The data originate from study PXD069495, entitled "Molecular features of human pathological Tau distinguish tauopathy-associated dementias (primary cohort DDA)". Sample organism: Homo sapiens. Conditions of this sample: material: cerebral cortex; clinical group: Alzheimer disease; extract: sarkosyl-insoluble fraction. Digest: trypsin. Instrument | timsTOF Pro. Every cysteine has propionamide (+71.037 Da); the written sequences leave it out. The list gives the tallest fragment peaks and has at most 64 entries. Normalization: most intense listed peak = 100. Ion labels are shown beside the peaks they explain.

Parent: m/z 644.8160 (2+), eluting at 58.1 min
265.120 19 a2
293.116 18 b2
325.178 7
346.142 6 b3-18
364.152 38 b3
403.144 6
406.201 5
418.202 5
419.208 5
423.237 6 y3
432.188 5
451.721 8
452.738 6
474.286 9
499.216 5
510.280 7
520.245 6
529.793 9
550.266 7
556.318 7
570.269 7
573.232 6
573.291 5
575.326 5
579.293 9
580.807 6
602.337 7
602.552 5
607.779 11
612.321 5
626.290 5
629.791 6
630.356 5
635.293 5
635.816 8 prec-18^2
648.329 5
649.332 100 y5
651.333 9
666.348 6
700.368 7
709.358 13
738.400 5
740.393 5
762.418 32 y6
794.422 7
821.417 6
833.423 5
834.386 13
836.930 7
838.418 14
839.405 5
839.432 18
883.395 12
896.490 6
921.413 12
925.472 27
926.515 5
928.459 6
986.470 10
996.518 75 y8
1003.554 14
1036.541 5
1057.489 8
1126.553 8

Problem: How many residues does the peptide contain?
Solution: 10 residues long.

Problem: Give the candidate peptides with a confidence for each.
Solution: YEAYLPETFR [99%]

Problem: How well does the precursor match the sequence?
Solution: The expected m/z is 644.8141, making the error +3.0 ppm.

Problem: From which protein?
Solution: Stromal membrane-associated protein 2 (SMAP2, Q8WU79), residues 93 to 102.

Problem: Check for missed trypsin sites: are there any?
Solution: Missed sites: 0.

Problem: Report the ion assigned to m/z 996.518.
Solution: The signal at m/z 996.518 is annotated y8: the last 8 residues (AYLPETFR), charge 1+.